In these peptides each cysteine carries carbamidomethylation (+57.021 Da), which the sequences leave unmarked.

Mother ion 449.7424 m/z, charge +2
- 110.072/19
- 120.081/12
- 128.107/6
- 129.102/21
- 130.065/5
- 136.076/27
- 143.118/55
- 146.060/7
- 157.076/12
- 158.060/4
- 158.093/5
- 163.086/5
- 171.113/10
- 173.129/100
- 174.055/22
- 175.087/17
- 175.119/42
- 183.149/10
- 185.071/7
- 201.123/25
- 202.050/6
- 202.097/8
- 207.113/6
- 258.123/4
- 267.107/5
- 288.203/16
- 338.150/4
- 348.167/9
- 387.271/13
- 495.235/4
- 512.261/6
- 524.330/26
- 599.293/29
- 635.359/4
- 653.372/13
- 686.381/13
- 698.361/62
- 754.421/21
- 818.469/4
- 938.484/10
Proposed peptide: TVVSFW(+3.99)R
Confidence: 90%
PTMs: oxidation to kynurenine on W6; Formula: C42H63N11O11; Theoretical neutral mass: 897.4709 Da; Mass error: -0.7 ppm; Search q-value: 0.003; Observed mass: 897.470 Da
Fragment annotation:
imm(F): 120.081
y(1)-NH3: 158.093
a(2): 173.129
y(1): 175.119
b(2): 201.123
internal FW(+3.99): 338.150
y(2)-NH3: 348.167
y(3)-NH3: 495.235
y(3): 512.261
y(4): 599.293
y(5): 698.361

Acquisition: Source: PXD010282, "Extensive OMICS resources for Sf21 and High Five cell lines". Species listed for the study: Spodoptera frugiperda and Trichoplusia ni. Experimental condition: strain: Sf21; material: cells; extract: tryptic peptides, high pH reversed-phase prefractionated; method: MaxQuant Andromeda peak list, HCD FTMS. The peptides come from proteins digested with trypsin. Multiply charged fragments may be listed at their singly charged m/z, since the data were charge-deconvoluted.